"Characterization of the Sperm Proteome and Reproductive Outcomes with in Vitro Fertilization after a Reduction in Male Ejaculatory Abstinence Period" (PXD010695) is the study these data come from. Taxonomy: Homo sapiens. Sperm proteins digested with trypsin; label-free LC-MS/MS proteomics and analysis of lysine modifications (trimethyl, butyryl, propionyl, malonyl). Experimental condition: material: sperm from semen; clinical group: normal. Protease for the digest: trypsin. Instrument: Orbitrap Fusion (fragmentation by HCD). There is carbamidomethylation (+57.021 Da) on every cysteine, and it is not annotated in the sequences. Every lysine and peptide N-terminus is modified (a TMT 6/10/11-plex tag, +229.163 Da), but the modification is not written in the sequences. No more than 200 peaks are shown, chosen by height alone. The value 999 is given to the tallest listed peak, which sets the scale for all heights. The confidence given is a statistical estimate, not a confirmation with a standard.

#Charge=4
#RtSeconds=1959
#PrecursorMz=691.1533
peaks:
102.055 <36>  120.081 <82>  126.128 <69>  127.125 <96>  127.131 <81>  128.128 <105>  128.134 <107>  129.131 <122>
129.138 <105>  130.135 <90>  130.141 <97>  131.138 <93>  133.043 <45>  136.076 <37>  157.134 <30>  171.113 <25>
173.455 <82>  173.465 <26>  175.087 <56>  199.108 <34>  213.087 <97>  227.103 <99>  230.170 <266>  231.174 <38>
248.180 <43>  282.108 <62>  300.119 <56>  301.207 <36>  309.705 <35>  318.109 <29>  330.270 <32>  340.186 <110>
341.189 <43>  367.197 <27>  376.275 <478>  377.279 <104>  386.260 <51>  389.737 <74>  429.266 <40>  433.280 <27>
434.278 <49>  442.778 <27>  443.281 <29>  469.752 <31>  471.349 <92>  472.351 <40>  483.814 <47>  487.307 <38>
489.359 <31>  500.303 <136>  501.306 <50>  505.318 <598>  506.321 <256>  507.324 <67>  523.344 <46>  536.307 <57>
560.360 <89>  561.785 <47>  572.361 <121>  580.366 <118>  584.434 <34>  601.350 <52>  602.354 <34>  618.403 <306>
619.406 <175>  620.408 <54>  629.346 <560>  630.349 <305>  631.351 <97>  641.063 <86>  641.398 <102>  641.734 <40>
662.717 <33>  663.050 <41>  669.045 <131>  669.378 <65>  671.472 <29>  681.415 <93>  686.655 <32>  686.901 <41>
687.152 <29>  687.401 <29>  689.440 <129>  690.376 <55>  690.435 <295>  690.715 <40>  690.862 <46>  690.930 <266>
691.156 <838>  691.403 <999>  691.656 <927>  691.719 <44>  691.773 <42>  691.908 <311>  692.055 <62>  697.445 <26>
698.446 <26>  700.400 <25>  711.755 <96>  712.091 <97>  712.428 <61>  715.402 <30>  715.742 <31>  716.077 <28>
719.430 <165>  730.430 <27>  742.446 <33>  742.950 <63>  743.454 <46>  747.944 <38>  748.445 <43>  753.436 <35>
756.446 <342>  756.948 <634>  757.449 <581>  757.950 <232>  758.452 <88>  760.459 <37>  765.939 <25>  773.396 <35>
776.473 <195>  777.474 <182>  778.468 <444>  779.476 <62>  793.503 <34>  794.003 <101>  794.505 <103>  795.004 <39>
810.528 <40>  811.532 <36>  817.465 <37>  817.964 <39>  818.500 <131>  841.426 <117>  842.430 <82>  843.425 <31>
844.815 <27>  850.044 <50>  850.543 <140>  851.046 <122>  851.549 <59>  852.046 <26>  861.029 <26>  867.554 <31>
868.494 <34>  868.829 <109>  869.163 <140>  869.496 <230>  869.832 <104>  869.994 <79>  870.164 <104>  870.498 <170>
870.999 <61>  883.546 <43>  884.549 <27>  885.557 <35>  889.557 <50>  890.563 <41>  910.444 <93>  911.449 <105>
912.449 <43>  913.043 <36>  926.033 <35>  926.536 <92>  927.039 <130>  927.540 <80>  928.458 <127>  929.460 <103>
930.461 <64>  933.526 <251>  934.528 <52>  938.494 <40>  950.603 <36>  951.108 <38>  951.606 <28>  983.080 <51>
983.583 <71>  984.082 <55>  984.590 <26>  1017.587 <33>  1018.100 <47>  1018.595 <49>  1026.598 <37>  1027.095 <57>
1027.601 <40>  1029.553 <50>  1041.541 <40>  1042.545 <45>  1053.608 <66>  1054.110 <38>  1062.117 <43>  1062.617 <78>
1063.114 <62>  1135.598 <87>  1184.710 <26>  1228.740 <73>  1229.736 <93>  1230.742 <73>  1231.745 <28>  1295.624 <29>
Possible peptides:
- AAGAEPDSILKPELLSAIEK plus a sodium ion in place of a proton (+21.982 Da), site not determined (strong, 90%)
Source protein: UBX domain-containing protein 6 (UBXN6, Q9BZV1)
Peak identities: imm E at 102.055, tag reporter at 126.128, tag reporter at 127.125, tag reporter at 127.131, tag reporter at 128.128, tag reporter at 128.134, tag reporter at 129.131, tag reporter at 129.138, tag reporter at 130.135, tag reporter at 130.141, tag reporter at 131.138, intact tag at 230.170, intact tag isotope at 231.174, int(PDS-H2O) at 282.108, int(PDS) at 300.119, b1 at 301.207, y3++ at 309.705, y1 at 376.275, y1 isotope at 377.279, b3 at 429.266, y2-H2O at 487.307, b4 at 500.303, b4 isotope at 501.306, y2 at 505.318, y2 isotope at 506.321, y2 2nd isotope at 507.324, int(ILK) at 584.434, a5 at 601.350, a5 isotope at 602.354, y3 at 618.403, y3 isotope at 619.406, y3 2nd isotope at 620.408, b5 at 629.346, b5 isotope at 630.349, b5 2nd isotope at 631.351, y13+++ at 641.063, y13+++ isotope at 641.398, y13+++ 2nd isotope at 641.734, precursor-H2O++++ at 686.655, precursor-NH3++++ at 686.901, precursor-NH3++++ isotope at 687.152, precursor-NH3++++ 2nd isotope at 687.401, y4 at 689.440, precursor++++ at 691.156, precursor++++ isotope at 691.403, precursor++++ 2nd isotope at 691.656, precursor++++ 3rd isotope at 691.908, y15+++ at 711.755, y15+++ isotope at 712.091, y15+++ 2nd isotope at 712.428, int(LKPE(+21.98)) at 719.430, b11++ at 756.446, y5 at 776.473, y5 isotope at 777.474, b7 at 841.426, b7 isotope at 842.430, b7 2nd isotope at 843.425, y11++ at 861.029, int(PDSILK) at 883.546, int(PDSILK) isotope at 884.549, y6 at 889.557, y6 isotope at 890.563, b8-H2O at 910.444, b8-H2O isotope at 911.449, b8-H2O 2nd isotope at 912.449, b8 at 928.458, b8 isotope at 929.460, b8 2nd isotope at 930.461, b9 at 1041.541, b9 isotope at 1042.545